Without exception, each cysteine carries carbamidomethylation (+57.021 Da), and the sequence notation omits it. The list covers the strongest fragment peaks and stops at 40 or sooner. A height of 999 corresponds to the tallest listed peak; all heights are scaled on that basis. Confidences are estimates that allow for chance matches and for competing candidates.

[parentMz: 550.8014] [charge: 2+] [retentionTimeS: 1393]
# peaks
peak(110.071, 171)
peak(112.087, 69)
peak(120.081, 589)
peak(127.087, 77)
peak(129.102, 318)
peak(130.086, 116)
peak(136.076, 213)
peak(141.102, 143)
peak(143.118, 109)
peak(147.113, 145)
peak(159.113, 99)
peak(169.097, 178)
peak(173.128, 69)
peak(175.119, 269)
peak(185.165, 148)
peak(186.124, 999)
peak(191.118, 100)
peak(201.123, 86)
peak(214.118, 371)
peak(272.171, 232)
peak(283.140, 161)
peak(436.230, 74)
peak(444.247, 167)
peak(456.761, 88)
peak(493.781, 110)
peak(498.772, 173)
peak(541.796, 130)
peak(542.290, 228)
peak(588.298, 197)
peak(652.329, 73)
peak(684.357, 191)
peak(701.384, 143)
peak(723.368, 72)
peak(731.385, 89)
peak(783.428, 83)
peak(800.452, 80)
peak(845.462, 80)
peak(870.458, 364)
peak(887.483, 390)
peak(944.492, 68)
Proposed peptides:
* NVSVSWRPR	confident, 99%
Modified residues: none; Molecular formula: C48H77N17O13; Precursor mass error: -0.4 ppm; Intensity explained: 53%; Bonds covered: 6 of 8; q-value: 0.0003; Protein match: Protein KTI12 homolog (KTI12, Q96EK9)
Peaks accounted for:
112.087 immonium R-NH3
175.119 y1
186.124 a2
214.118 b2
272.171 y2
283.140 b3-H2O
444.247 y7++
493.781 y8++
541.796 p-H2O++
542.290 p-NH3++
684.357 y5-NH3
701.384 y5
783.428 y6-NH3
800.452 y6
870.458 y7-NH3
887.483 y7

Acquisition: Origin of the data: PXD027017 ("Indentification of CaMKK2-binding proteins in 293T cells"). The sample derives from Homo sapiens. Sample details: strain: HEK293T; material: cells; genotype: overexpression of Flag-CaMKK2; treatment: pull-down with bait Flag-CaMKK2; extract: anti-Flag immunoprecipitate. Proteins were proteolysed with trypsin. MS/MS on Q Exactive, fragmentation by HCD.